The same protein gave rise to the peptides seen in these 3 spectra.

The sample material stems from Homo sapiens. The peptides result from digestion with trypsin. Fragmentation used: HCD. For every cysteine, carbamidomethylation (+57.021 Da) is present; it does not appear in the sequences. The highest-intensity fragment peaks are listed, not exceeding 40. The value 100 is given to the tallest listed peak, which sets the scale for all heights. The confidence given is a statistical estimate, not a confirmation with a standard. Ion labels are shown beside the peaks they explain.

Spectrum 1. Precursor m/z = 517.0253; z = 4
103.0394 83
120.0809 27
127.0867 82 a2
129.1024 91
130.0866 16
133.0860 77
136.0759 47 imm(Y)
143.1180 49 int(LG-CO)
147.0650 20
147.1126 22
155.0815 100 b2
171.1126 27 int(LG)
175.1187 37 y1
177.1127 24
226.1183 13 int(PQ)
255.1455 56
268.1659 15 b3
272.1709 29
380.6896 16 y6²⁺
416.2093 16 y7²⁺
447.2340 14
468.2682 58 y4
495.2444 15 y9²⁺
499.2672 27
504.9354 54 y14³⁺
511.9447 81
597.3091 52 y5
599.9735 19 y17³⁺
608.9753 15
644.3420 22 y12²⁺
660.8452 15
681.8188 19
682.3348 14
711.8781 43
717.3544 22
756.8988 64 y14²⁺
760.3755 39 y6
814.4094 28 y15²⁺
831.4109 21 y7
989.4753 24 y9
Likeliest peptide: GPLGIDPQKGIGTAYEGHVR, 0.99

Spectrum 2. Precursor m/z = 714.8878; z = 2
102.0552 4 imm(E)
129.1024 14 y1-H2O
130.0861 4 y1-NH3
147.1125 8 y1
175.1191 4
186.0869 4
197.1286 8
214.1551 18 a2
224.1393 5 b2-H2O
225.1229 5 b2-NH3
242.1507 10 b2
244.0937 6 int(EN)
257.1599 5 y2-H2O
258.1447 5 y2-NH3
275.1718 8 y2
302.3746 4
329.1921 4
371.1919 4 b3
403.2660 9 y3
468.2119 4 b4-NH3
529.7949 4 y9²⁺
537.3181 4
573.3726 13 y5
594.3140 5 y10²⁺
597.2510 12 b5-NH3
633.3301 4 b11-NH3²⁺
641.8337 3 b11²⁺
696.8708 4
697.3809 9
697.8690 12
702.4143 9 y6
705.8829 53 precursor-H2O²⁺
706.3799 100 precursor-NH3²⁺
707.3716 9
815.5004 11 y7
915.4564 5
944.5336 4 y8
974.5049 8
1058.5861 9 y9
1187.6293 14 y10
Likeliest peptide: QLENELEGLKQK, 0.99

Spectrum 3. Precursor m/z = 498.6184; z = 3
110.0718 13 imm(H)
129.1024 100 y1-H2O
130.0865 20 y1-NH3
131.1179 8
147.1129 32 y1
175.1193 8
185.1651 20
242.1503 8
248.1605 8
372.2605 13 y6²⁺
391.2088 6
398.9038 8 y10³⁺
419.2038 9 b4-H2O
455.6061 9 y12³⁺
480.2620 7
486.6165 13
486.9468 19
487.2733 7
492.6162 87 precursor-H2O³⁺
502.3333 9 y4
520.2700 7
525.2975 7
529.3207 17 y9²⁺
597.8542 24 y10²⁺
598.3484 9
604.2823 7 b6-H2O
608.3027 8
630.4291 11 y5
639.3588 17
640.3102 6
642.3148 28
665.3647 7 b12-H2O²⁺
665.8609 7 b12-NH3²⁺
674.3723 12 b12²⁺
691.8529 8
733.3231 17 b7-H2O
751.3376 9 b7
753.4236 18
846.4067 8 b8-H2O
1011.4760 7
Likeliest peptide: EGIHANEIKNLKK, 0.99

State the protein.
Serine/threonine-protein kinase MRCK alpha (CDC42BPA, Q5VT25).